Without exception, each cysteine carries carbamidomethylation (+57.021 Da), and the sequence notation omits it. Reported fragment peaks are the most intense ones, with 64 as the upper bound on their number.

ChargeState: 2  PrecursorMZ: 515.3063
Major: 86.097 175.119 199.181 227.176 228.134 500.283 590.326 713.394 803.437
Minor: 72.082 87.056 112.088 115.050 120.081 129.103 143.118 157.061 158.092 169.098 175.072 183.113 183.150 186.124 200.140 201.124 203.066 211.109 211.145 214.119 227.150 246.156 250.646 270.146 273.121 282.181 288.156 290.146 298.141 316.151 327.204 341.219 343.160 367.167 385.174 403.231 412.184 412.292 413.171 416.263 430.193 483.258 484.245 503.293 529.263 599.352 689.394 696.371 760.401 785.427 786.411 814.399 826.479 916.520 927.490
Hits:
  ILNVSSGLAR - 0.99
Modified residues: none; Elemental formula: C44H80N14O14; Calculated mass: 1028.5978 Da; Precursor error: +0.2 ppm; Share of listed intensity explained: 69%; Cleavages seen: 8 of 9; Protein: Dehydrogenase/oxidoreductase (FRAAL0541, Q0RT85); Residues: 120-129; Order not shown by the fragments: G7-L8
Identified fragments:
175.119	y1
246.156	y2
416.263	y4
503.293	y5
590.326	y6
689.394	y7
803.437	y8
916.520	y9
227.176	b2
341.219	b3
158.092	y1-NH3
785.427	y8-H2O
786.411	y8-NH3
199.181	a2
157.061	int(SS-H2O)
175.072	int(SS)
186.124	int(NV-CO)
200.140	int(LN-CO)
214.119	int(NV)
228.134	int(LN)
327.204	int(LNV)
72.082	immonium V
86.097	immonium L/I
87.056	immonium N
112.088	immonium R-NH3
Another precursor seems to contribute: SDLNVPLDR (2+, m/z 514.77): b2 203.066, y2 290.146, b3 316.151, y3 403.231, b4 430.193, y4 500.283, b5 529.263, y5 599.352, y6 713.394, y7 826.479

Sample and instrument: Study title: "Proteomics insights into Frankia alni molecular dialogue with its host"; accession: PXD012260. The origin of the sample is Frankia alni ACN14a. Conditions of this sample: strain: ACN14a. The enzyme used for digestion was trypsin. Instrument for these spectra: Q Exactive.